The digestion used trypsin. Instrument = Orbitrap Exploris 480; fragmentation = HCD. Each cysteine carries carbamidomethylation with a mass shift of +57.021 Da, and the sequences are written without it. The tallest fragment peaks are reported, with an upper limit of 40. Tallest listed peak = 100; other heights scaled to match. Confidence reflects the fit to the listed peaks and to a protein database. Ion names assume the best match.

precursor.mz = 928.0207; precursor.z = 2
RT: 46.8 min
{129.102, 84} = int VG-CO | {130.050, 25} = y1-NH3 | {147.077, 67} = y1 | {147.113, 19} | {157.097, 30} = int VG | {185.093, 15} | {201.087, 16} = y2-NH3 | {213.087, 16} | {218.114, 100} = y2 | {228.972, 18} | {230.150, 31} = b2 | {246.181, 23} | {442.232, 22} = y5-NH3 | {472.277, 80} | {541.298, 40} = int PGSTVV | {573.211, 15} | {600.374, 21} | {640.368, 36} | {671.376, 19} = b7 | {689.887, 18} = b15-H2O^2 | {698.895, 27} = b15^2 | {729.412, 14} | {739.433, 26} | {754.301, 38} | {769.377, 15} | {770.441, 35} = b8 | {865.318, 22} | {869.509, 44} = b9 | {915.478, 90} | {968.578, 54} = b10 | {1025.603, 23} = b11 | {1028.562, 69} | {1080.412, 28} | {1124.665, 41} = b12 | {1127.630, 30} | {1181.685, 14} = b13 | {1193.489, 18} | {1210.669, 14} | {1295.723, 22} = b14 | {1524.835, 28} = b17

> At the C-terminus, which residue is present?
The residue is glutamine (Q).

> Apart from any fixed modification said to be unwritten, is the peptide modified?
The answer is no.

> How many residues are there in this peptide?
20 residues in total.

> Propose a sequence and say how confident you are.
TKPGSTVVVVGVGNTAGIAQ (confident, 99%)
Likely co-fragmented peptide: SPDGSEYETNLENAM[Oxidation]VIGEEKPEVK, charge 3, m/z 927.76; its peaks: y1 147.113, b2 185.093, y2 246.181, y4 472.277, y5 600.374, y6 729.412, b8 865.318, y8 915.478, y9 1028.562, b10 1080.412, y10 1127.630, b11 1193.489